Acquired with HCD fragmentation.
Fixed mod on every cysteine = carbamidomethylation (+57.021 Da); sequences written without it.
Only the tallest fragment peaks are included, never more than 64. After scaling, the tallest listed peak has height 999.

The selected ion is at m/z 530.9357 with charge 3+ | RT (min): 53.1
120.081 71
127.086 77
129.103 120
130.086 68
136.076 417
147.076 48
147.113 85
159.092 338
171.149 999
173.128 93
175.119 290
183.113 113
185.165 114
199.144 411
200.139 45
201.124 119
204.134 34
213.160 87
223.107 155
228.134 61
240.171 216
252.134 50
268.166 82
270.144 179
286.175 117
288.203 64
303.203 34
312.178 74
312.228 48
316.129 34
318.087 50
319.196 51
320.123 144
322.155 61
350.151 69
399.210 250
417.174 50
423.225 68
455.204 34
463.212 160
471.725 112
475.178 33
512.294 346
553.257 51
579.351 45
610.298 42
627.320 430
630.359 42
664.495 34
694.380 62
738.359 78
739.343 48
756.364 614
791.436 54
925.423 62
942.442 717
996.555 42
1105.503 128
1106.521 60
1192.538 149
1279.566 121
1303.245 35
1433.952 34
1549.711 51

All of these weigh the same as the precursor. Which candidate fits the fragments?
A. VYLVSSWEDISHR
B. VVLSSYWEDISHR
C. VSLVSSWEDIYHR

B, namely VVLSSYWEDISHR. How many b and y ions does each candidate match? 8 for A, 14 for B and 5 for C.

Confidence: 0.99
Peak identities: 175.119 y1; 312.178 y2; 399.210 y3; 512.294 y4; 627.320 y5; 756.364 y6; 942.442 y7; 471.725 y7²⁺; 1105.503 y8; 553.257 y8²⁺; 1192.538 y9; 1279.566 y10; 199.144 b2; 312.228 b3; 610.298 y5-NH3; 738.359 y6-H2O; 739.343 y6-NH3; 925.423 y7-NH3; 463.212 y7-NH3²⁺; 171.149 a2; 173.128 internal-LS-CO; 183.113 internal-LS-H2O; 185.165 internal-VL-CO; 201.124 internal-LS; 213.160 internal-VL; 316.129 internal-WE; 322.155 internal-YW-CO; 350.151 internal-YW; 136.076 immonium Y; 159.092 immonium W